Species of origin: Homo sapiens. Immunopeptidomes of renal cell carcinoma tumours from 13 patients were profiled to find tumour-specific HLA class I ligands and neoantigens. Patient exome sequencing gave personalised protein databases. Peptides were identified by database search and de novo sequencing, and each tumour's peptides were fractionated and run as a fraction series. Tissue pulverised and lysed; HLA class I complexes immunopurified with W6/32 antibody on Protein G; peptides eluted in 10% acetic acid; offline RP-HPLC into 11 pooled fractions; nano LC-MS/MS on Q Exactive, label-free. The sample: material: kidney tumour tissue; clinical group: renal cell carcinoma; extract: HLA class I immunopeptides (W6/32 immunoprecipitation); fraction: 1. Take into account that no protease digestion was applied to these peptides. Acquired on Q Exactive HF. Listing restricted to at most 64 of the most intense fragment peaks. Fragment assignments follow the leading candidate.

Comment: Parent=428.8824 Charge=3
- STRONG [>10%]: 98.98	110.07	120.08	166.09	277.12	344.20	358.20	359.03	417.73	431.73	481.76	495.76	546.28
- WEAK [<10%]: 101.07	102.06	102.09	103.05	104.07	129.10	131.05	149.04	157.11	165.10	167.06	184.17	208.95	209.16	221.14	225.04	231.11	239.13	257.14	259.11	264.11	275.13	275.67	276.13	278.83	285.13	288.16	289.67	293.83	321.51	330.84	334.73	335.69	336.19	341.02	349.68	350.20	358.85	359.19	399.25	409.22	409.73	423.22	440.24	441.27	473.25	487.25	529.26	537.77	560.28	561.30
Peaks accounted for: 101.07: imm. Q; 102.06: imm. E; 110.07: imm. H; 120.08: imm. F; 166.09: y1; 221.14: b3²⁺; 257.14: HF-CO internal; 275.13: HH internal; 276.13: FQ internal; 277.12: y2-H2O; 285.13: HF internal; 289.67: b4²⁺; 349.68: b5-NH3²⁺; 358.20: b5²⁺; 423.22: b6-NH3²⁺; 431.73: b6²⁺; 441.27: b3; 487.25: b7-NH3²⁺; 495.76: b7²⁺; 560.28: b8²⁺; 561.30: b4-NH3
Best hit: RQRHHFQEF
Assignment confidence: very strong, 99%
Lower-ranked matches: n/a
PTMs: none | Formula: C57H81N21O14 | Calculated monoisotopic mass: 1283.6272 Da | Precursor mass error: -1.4 ppm | Share of listed intensity explained: 53% | Backbone bonds with an ion: 6 of 8 | Observed mass: 1283.625 Da